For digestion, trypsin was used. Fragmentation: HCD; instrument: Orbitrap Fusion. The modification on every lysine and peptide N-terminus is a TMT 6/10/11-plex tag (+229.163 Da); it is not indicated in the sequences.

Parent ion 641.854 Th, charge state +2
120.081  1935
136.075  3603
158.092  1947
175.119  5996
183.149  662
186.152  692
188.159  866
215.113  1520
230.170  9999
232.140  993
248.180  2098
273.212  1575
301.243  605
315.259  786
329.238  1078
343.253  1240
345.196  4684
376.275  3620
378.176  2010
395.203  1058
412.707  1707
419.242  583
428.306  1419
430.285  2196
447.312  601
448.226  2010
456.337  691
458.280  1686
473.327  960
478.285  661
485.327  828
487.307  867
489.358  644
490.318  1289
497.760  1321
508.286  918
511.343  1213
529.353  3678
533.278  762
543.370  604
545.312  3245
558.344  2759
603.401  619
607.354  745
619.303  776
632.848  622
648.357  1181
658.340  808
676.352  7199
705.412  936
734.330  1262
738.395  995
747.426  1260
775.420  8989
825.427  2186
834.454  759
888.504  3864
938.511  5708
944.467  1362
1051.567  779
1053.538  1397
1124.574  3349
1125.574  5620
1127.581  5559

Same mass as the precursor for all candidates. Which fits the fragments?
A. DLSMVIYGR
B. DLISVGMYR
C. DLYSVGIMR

Candidate A, DLSMVIYGR.

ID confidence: 0.99
Peak annotations: 136.075 -> Y immonium; 158.092 -> y1-NH3+; 175.119 -> y1+; 215.113 -> y2-NH3+; 230.170 -> whole tag; 232.140 -> y2+; 345.196 -> b1+; 378.176 -> y3-NH3+; 395.203 -> y3+; 430.285 -> a2+; 458.280 -> b2+; 508.286 -> y4+; 545.312 -> b3+; 607.354 -> y5+; 632.848 -> precursor-H2O++; 648.357 -> a4+; 658.340 -> b4-H2O+; 676.352 -> b4+; 738.395 -> y6+; 747.426 -> a5+; 775.420 -> b5+; 825.427 -> y7+; 888.504 -> b6+; 938.511 -> y8+; 1051.567 -> b7+